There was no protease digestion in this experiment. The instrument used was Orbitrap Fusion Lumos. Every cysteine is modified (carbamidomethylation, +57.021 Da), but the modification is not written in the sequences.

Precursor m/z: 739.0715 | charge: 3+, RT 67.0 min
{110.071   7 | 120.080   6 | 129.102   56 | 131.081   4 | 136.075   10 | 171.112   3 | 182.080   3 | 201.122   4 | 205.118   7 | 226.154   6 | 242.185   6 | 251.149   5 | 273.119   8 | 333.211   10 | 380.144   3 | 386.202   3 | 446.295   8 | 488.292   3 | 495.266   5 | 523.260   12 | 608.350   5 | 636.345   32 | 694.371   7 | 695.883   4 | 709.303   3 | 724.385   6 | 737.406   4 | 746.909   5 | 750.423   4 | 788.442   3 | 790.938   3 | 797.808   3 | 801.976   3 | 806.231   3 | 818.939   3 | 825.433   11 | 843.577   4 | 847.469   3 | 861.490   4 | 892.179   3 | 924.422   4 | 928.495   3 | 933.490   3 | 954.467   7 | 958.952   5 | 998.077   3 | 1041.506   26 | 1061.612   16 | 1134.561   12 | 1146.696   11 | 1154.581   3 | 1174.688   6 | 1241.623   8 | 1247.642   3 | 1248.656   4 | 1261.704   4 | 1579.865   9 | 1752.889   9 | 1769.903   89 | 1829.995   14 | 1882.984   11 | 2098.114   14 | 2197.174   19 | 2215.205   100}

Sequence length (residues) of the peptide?
The peptide has 20 residues.

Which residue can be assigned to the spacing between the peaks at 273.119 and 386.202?
The match is leucine or isoleucine (L/I): gap 113.083, residue mass 113.084.

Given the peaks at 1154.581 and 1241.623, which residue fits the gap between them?
The interval measures 87.042 and matches serine (S), residue mass 87.032.

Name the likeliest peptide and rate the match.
{"SANLHLPKLSISETYDLKSV": 0.99}

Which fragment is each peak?
205.118 is y2, 333.211 is y3, 446.295 is y4, 724.385 is y6, 825.433 is y7, 954.467 is y8, 1041.506 is y9, 1154.581 is y10, 1241.623 is y11, 1579.865 is y14, 1829.995 is y16, 273.119 is b3, 386.202 is b4, 523.260 is b5, 636.345 is b6, 861.490 is b8, 1061.612 is b10, 1174.688 is b11, 695.883 is b13^2, 1769.903 is b16, 1882.984 is b17, 2098.114 is b19, 737.406 is b14-18^2, 818.939 is b15-18^2, 1752.889 is b16-17, 933.490 is b17-17^2, 131.081 is a2, 495.266 is a5, 608.350 is a6, 1146.696 is a11, 201.122 is internal-LS, 226.154 is internal-PK, 242.185 is internal-KL, 251.149 is internal-LH, 380.144 is internal-TYD, 110.071 is imm. H, 136.075 is imm. Y

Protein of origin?
Alpha-1-antiproteinase (SERPINA1, P34955, Bos taurus), residues 305 to 324.